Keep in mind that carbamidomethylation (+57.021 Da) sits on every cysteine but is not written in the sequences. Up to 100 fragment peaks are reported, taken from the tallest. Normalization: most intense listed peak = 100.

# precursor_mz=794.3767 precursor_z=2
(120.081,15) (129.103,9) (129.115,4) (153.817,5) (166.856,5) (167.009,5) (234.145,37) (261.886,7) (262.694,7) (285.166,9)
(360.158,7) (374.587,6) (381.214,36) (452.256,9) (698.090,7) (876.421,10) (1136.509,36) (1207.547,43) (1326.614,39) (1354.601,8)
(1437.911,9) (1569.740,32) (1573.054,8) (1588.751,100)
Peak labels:
234.145 y2
381.214 y3
452.256 y4
285.166 b2
876.421 b7
1136.509 b9
1207.547 b10
1354.601 b11
129.103 y1-H2O
1326.614 a11
120.081 immonium F
129.115 immonium R
Interpretation: QRPYETTMEAFSK - 0.90
Modifications: none
Explained intensity: 56%
Backbone bonds with an ion: 5 of 12
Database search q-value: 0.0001
Observed mass: 1586.739 Da
Residues the ladder does not order: Q1-R2, P3-T7, M8-E9, S12-K13

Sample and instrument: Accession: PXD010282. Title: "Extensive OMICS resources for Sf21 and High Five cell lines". Organisms in this study: Spodoptera frugiperda and Trichoplusia ni. The sample: strain: High Five; material: cells; extract: tryptic peptides, high pH reversed-phase prefractionated; method: MaxQuant Andromeda peak list, HCD FTMS. The protease used was trypsin. Multiply charged fragments may be listed at their singly charged m/z, since the data were charge-deconvoluted.